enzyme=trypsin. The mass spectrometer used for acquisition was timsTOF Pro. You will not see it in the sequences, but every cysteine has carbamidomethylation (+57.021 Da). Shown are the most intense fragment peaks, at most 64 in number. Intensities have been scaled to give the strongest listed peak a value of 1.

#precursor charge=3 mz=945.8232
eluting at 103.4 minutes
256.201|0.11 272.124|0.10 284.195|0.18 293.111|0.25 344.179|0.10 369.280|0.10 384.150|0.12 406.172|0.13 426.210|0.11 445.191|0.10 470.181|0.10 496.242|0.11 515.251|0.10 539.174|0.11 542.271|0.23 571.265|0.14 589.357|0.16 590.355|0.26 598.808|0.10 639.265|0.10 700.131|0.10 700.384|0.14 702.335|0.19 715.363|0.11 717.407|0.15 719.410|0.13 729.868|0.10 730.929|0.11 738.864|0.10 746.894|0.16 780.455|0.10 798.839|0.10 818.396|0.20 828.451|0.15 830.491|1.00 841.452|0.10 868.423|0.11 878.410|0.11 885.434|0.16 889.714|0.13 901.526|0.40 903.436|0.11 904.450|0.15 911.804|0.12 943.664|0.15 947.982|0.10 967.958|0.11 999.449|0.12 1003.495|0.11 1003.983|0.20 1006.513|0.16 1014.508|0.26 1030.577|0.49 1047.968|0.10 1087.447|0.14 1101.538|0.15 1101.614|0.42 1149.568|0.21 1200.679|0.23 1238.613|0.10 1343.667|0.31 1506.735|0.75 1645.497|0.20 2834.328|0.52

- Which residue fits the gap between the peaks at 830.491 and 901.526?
  The observed gap, 71.035, agrees with the residue mass of alanine (A), 71.037.

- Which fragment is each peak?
  256.201 is a(3), 272.124 is internal AEA, 284.195 is b(3), 293.111 is internal EY, 445.191 is internal DSLE, 589.357 is y(5), 700.384 is b(7), 717.407 is y(6), 746.894 is y(13)++, 828.451 is b(8), 830.491 is y(7), 901.526 is y(8), 1014.508 is b(10), 1030.577 is y(9), 1101.538 is b(11), 1101.614 is y(10), 1200.679 is y(11), 1343.667 is b(13), 1506.735 is b(14)

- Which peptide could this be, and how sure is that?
  - LGLITDSQADSLEYEVAEALQDLITK | 0.99